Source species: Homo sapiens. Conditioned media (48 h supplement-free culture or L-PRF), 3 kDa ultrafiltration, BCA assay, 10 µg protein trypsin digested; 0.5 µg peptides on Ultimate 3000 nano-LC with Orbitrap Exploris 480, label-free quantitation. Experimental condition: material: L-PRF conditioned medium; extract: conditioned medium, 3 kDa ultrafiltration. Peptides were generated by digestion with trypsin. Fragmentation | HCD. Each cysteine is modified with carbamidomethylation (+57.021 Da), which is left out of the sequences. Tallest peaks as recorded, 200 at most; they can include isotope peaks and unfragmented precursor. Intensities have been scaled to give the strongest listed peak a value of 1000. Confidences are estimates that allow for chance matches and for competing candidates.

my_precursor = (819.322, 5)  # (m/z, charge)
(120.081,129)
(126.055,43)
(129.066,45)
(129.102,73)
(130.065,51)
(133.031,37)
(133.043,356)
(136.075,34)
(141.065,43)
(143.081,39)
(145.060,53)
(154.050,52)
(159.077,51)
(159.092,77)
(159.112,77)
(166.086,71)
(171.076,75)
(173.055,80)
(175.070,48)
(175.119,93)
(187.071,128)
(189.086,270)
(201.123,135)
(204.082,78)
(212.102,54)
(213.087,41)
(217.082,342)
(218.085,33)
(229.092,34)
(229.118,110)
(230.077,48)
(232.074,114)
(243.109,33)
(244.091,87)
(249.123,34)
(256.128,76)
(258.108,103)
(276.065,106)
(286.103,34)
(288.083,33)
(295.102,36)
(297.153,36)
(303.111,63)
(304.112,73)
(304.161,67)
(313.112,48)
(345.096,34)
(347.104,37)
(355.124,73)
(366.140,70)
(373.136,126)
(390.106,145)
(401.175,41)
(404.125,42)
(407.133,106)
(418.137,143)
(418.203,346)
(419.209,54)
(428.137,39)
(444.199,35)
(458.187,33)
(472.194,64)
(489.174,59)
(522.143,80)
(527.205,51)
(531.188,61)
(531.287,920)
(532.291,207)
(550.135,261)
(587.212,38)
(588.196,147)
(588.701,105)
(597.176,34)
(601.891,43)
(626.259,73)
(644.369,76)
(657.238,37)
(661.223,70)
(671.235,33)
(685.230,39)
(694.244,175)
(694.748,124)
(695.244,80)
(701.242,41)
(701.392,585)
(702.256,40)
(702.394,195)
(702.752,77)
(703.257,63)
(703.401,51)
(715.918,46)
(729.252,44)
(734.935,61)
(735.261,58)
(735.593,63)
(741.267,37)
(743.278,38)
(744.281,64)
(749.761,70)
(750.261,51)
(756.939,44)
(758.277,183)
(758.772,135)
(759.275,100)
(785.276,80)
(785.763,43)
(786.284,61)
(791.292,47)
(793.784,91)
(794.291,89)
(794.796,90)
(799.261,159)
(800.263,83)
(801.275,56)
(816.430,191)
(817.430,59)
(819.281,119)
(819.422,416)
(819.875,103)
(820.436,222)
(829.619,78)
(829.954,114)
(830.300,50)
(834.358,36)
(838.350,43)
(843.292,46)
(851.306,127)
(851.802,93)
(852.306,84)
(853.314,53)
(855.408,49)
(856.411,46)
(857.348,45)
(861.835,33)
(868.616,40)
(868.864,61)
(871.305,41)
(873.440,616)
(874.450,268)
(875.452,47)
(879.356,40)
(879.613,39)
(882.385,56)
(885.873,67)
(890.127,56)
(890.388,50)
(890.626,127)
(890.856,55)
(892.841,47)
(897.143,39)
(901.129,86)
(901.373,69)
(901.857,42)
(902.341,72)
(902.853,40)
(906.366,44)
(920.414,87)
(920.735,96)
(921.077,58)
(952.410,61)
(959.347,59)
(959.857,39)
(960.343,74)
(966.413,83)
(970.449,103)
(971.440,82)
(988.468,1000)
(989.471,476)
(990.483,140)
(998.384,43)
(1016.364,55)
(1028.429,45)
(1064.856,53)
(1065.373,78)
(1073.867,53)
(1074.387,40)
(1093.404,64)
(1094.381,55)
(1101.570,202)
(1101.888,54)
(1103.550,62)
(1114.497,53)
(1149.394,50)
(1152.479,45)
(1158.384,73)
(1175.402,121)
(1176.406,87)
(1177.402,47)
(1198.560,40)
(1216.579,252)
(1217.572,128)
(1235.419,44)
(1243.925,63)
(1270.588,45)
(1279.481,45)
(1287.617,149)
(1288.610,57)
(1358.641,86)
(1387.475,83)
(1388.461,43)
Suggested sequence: CDNCPYNHNPDQADTDNNGEGDACAADIDGDGILNER
Estimated confidence: confident, 99%
Intensity explained: 63%
Bond coverage: 24 of 36
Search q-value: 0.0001
Protein's organism: Homo sapiens
Residues the ladder does not order: C1-D2, P5-H8, P10-D11, T15-D16, N18-G19, E20-C24, D27-I28
Identified fragments: 133.043: a1, 136.075: Imm-Y, 143.081: int AA, 145.060: int GD-CO, 159.077: int AD-CO, 173.055: int GD, 175.119: y1, 187.071: int AD, 189.086: int DT-CO, 201.123: int DI-CO, 204.082: int AC-CO, 212.102: int NP, 213.087: int PD, 217.082: int DT, 218.085: int DT isotope, 229.092: int NN, 229.118: int DI, 230.077: int DN, 232.074: int AC, 244.091: int DQ, 258.108: int AAD, 276.065: b2, 288.083: int DGD, 303.111: int ACA, 304.161: y2, 347.104: int DAC, 373.136: int EGDA, 390.106: b3, 401.175: y3-NH3, 404.125: int GDAC, 418.137: int DACA, 418.203: y3, 419.209: y3 isotope, 522.143: a4, 531.188: b8(2+), 531.287: y4, 532.291: y4 isotope, 550.135: b4, 588.196: b9(2+), 588.701: b9(2+) isotope, 644.369: y5, 685.230: b11-H2O(2+), 694.244: b11(2+), 694.748: b11(2+) isotope, 695.244: b11(2+) 2nd isotope, 701.392: y6, 702.394: y6 isotope, 703.401: y6 2nd isotope, 749.761: b12-NH3(2+), 750.261: b12-NH3(2+) isotope, 758.277: b12(2+), 758.772: b12(2+) isotope, 759.275: b12(2+) 2nd isotope, 785.276: b13-NH3(2+), 793.784: b13(2+), 794.291: b13(2+) isotope, 794.796: b13(2+) 2nd isotope, 816.430: y7, 817.430: y7 isotope, 851.306: b14(2+), 851.802: b14(2+) isotope, 852.306: b14(2+) 2nd isotope, 873.440: y8, 874.450: y8 isotope, 875.452: y8 2nd isotope, 959.347: b16(2+), 959.857: b16(2+) isotope, 970.449: y9-H2O, 971.440: y9-NH3, 988.468: y9, 989.471: y9 isotope, 990.483: y9 2nd isotope, 1016.364: b17(2+), 1064.856: b18-NH3(2+), 1101.888: b19(2+), 1158.384: b9-NH3, 1175.402: b9, 1176.406: b9 isotope, 1177.402: b9 2nd isotope, 1198.560: y11-H2O, 1216.579: y11, 1243.925: b22-NH3(2+), 1270.588: y12-NH3, 1287.617: y12, 1288.610: y12 isotope, 1358.641: y13, 1387.475: b11